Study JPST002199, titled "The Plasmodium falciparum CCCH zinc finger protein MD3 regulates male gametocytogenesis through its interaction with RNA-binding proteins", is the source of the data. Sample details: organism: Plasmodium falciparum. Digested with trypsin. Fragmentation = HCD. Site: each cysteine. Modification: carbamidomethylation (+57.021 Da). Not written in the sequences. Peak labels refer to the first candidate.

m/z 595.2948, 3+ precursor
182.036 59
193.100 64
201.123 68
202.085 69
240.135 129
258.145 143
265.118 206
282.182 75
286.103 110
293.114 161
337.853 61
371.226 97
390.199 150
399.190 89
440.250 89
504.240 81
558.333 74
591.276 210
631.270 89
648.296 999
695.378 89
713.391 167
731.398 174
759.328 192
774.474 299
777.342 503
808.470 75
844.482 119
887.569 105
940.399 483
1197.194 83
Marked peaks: 390.20 y3 +NEK, 504.24 y4 +N, 591.28 y5 +S, 648.30 y6 +G, 777.34 y7 +E, 940.40 y8 +Y, 258.15 b2 +EK, 371.23 b3 +L, 731.40 b7, 844.48 b8 +I, 631.27 y6-NH3, 759.33 y7-H2O, 240.14 b2-H2O, 440.25 b4-H2O, 713.39 b7-H2O, 201.12 internal LS, 202.09 internal SN, 265.12 internal YE-CO, 293.11 internal YE
Match: EKLSVSSIYEGSNNEK (prob. 99%)
PTMs: none
Chemical formula: C75H122N20O30
Monoisotopic mass: 1782.8636 Da
Precursor error: -0.6 ppm
Cleavages seen: 9 of 15